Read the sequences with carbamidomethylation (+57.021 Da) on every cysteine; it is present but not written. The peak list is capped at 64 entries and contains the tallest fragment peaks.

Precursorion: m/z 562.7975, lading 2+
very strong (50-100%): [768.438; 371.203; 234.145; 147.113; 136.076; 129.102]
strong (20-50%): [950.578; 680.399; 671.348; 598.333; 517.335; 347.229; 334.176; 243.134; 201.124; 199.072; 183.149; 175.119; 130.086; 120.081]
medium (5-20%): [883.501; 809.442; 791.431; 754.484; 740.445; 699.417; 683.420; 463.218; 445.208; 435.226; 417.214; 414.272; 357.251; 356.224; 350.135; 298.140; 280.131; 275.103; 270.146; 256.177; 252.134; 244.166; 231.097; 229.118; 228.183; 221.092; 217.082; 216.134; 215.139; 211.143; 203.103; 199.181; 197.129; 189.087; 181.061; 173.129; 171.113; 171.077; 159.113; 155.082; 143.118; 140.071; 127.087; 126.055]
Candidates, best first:
1. ESVEYGLISK | 99%
Modified residues: none; Backbone bonds with an ion: 7 of 9; Organism: Treponema denticola; Order not fixed by the main ion series: E1-S2, G6-L7
Labelled peaks:
ion	m/z
y1	147.113
y2	234.145
y3	347.229
y5	517.335
y6	680.399
y7	809.442
b2	217.082
y1-H2O	129.102
y1-NH3	130.086
y2-H2O	216.134
y7-H2O	791.431
b2-H2O	199.072
b3-H2O	298.140
a2	189.087
internal YGL	334.176
internal EYG	350.135
internal EYGL	463.218
imm Y	136.076

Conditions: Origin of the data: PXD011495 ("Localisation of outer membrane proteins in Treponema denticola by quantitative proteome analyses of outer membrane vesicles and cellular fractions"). The sample originates from Treponema denticola ATCC 35405. Sample details: strain: ATCC 35405. Digestion was done with trypsin. Instrument: Q Exactive, HCD.